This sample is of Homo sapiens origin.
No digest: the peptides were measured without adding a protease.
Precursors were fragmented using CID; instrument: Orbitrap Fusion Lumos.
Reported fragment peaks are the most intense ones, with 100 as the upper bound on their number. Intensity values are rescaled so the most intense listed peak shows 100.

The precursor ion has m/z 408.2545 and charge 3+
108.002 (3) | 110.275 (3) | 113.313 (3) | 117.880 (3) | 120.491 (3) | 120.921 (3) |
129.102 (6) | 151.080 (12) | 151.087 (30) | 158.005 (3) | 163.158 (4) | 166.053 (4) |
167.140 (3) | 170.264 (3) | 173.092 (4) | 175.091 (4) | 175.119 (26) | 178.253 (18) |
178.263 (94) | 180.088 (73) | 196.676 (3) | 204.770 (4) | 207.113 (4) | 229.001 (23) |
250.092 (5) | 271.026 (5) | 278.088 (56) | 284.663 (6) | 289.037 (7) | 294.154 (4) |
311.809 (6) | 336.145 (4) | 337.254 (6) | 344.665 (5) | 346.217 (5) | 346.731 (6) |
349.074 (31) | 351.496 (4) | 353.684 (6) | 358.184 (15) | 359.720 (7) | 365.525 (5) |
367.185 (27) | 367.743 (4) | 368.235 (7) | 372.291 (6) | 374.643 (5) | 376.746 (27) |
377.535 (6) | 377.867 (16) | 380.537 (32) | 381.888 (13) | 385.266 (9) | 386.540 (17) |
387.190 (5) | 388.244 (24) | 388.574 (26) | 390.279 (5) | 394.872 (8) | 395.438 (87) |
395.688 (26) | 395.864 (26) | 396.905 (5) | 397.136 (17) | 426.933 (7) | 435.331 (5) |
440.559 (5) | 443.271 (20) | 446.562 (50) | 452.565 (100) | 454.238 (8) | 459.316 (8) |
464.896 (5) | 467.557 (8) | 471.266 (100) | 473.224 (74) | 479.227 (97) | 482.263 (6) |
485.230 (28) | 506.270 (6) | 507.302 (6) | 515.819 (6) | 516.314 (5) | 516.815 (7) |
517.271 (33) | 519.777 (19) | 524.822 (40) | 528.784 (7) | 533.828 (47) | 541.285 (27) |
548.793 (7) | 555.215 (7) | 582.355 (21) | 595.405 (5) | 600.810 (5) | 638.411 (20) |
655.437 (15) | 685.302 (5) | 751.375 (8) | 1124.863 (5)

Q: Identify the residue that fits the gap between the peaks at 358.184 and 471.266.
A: The separation is 113.082, consistent with leucine or isoleucine (L/I) at residue mass 113.084.

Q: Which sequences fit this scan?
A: RGGSLPPVKRR, near certain, 99%

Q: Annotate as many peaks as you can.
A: 175.119 (y1); 284.663 (b6 2+); 358.184 (b4); 368.235 (y6-NH3 2+); 376.746 (y6 2+); 443.271 (a5); 454.238 (b5-NH3); 459.316 (y3); 471.266 (b5); 515.819 (b10-H2O 2+); 516.314 (b10-NH3 2+); 524.822 (b10 2+); 533.828 (y10 2+); 638.411 (y5-NH3); 655.437 (y5)

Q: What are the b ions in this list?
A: b4, b5, b6 and b10.

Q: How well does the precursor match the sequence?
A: Expected m/z 408.2546; deviation -0.1 ppm.

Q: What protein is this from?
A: Metastasis-associated protein MTA1 (MTA1, Q13330), residues 636 to 646.